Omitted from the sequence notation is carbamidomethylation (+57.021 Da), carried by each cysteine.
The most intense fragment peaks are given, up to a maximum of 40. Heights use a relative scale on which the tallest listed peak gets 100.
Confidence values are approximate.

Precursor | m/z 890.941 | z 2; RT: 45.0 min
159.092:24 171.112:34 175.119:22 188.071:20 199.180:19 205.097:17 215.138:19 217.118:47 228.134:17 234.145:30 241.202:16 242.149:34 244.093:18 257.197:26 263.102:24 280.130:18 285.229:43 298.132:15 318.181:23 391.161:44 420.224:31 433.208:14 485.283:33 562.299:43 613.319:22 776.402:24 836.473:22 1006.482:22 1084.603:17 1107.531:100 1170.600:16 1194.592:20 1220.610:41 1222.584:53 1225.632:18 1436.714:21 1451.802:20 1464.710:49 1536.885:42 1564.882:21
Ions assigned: y2 = 234.145 | y3 = 420.224 | y5 = 562.299 | y9 = 1006.482 | y10 = 1107.531 | y11 = 1220.610 | b2 = 171.112 | b3 = 318.181 | b4 = 433.208 | y2-NH3 = 217.118 | int(FDQ) = 391.161 | imm. W = 159.092
First choice: AVFDQLTDSLEAAWSK
Probability correct: 99%
Alternatives: -
Mods: none
Formula: C80H121N19O27
Monoisotopic mass: 1779.8679 Da
Matched intensity: 40%
Bond coverage: 9 of 15
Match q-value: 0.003
Protein match: signal-recognition-particle GTPase (LOC112286118, A9RGM4)
Residues: 125-140
Neutral mass: 1779.867 Da
Specificity: one end was not made by the enzyme

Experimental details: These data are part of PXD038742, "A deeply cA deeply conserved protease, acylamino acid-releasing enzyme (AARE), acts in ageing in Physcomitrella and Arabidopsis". Sample details: organism: Physcomitrella patens. Protease used: trypsin. Acquired on Q Exactive.